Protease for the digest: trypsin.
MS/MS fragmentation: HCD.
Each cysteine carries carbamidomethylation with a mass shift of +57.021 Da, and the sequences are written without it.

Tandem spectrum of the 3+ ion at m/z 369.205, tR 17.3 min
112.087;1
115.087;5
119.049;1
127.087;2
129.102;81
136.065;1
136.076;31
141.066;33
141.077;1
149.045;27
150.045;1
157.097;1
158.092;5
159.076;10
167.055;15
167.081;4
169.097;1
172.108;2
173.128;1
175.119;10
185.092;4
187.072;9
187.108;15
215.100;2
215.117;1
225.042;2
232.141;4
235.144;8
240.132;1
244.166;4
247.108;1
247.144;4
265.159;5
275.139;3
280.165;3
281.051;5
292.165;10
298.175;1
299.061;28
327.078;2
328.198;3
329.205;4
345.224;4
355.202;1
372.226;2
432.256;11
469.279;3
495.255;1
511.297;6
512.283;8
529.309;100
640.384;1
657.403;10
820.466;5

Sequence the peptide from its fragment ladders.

For the precursor at m/z 369.205 in charge state 3+, the neutral mass is 1104.593 Da.

y series (read from the C-terminus; start 19.018, water plus a proton):
y1 175.119: +156.101 = R
y2 232.141: +57.022 = G
y3 345.224: +113.083 = L/I
y4 432.256: +87.032 = S
y5 529.309: +97.053 = P
y6 657.403: +128.094 = K
y7 820.466: +163.063 = Y
Last y -> MH+ (whole peptide): 285.13 = tentatively E + R, or V + W, order unknown

The steps fix <285.13>YKPSLGR, where a mass stands for residues that they leave open. L stands for leucine or isoleucine, which have the same mass.

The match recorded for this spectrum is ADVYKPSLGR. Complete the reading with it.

The gap of 285.13 is ADV, calculated 285.132.
The peptide's calculated mass is 1104.593 Da.

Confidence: 99%
Annotated peaks: 175.12: y1, 232.14: y2, 345.22: y3, 432.26: y4, 529.31: y5, 265.16: y5²⁺, 657.40: y6, 329.21: y6²⁺, 820.47: y7, 187.07: b2, 158.09: y1-NH3, 215.12: y2-NH3, 328.20: y3-NH3, 511.30: y5-H2O, 512.28: y5-NH3, 159.08: a2, 157.10: internal PS-CO, 167.08: internal PS-H2O, 185.09: internal PS, 280.17: internal PSL-H2O, 292.17: internal YK, 298.18: internal PSL, 112.09: R-NH3 immonium, 136.08: Y immonium